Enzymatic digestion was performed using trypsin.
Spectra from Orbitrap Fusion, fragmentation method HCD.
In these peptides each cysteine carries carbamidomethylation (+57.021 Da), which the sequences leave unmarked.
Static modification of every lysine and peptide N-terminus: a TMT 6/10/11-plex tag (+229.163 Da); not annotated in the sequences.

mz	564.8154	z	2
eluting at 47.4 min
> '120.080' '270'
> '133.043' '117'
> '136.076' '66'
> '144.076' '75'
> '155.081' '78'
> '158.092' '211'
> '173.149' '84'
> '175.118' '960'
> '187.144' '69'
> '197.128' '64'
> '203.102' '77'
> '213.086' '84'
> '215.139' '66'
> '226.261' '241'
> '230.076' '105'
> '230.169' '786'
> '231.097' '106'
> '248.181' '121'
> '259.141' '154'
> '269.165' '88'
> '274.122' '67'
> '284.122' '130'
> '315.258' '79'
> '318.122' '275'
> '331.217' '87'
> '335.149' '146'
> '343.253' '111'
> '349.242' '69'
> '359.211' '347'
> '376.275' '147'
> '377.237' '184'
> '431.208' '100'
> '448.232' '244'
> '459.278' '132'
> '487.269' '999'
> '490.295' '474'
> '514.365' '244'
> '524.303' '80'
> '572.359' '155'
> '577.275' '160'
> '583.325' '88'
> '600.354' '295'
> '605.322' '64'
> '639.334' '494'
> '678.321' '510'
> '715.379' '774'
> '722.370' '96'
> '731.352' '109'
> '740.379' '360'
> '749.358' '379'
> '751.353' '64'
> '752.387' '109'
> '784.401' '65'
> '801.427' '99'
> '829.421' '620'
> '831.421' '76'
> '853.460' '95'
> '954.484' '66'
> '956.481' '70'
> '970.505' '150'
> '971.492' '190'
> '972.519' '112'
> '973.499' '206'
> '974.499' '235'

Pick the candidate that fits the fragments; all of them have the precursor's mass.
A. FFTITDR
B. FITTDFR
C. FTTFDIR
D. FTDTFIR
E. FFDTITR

Candidate E: FFDTITR. b and y ion matches: 5 for A, 3 for B, 3 for C, 3 for D and 9 for E.

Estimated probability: 99%
Peak annotations: 175.12: y(1), 490.30: y(4), 605.32: y(5), 752.39: y(6), 377.24: b(1), 524.30: b(2), 639.33: b(3), 740.38: b(4), 853.46: b(5), 158.09: y(1)-NH3, 259.14: y(2)-NH3, 722.37: b(4)-H2O, 349.24: a(1), 431.21: DTIT internal, 120.08: immonium F, 230.17: cleaved tag